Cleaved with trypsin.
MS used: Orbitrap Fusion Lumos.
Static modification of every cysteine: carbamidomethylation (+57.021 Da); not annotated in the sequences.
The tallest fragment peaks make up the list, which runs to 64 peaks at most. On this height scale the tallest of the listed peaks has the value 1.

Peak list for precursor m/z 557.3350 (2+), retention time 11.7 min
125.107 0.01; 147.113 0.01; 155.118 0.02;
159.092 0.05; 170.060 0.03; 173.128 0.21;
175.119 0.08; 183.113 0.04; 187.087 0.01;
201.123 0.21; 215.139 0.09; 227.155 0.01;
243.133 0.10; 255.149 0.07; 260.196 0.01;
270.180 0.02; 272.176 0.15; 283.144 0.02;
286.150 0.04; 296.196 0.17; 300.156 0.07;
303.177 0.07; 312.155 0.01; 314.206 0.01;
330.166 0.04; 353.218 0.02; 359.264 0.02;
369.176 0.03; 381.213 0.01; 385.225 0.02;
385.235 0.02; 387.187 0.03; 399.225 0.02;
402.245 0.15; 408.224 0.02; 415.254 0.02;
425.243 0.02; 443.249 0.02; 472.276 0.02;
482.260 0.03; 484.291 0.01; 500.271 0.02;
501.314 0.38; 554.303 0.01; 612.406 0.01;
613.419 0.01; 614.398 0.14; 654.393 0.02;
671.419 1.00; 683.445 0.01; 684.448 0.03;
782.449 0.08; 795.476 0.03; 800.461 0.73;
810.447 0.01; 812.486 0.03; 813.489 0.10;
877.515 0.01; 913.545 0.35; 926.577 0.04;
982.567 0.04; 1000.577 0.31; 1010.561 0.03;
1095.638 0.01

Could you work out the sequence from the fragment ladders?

Precursor m/z 557.3350 at 2+ works out to 1112.655 Da neutral mass.

The y ions, taken from the C-terminus, build up from water plus a proton (19.018):
y1 175.119: +156.101 = R
y2 303.177: +128.058 = Q
y3 402.245: +99.068 = V
y4 501.314: +99.069 = V
y5 614.398: +113.084 = L/I
y6 671.419: +57.021 = G
y7 800.461: +129.042 = E
y8 913.545: +113.084 = L/I
y9 1000.577: +87.032 = S
Subtracting the last y ion from MH+: 113.09 = L/I

b ions read from the N-terminal end; the starting point is a proton (1.007):
b2 201.123: +200.116 = possibly L/I + S, or T + V
b3 314.206: +113.083 = L/I
b4 443.249: +129.043 = E
b5 500.271: +57.022 = G

The peptide matched here is LSLEGIVVQR; its mass is calculated as 1112.655 Da. The ladders do not distinguish L from I.

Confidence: 99%
Assignments: 671.419: y6 | 800.461: y7 | 501.314: y4 | 913.545: y8 | 1000.577: y9 | 201.123: b2 | 173.128: a2 | 296.196: b3-H2O | 402.245: y3 | 614.398: y5 | 243.133: int. LE | 215.139: int. LE-CO | 782.449: y7-H2O | 175.119: y1 | 303.177: y2 | 300.156: int. LEG | 982.567: y9-H2O | 330.166: int. SLE | 286.150: y2-NH3 | 183.113: b2-H2O | 482.260: b5-H2O | 387.187: int. SLEG | 443.249: b4 | 472.276: a5 | 270.180: int. GIV | 425.243: b4-H2O | 500.271: b5 | 415.254: a4 | 399.225: int. EGIV | 654.393: y6-NH3 | 314.206: b3 | 312.155: int. SLE-H2O | 484.291: y4-NH3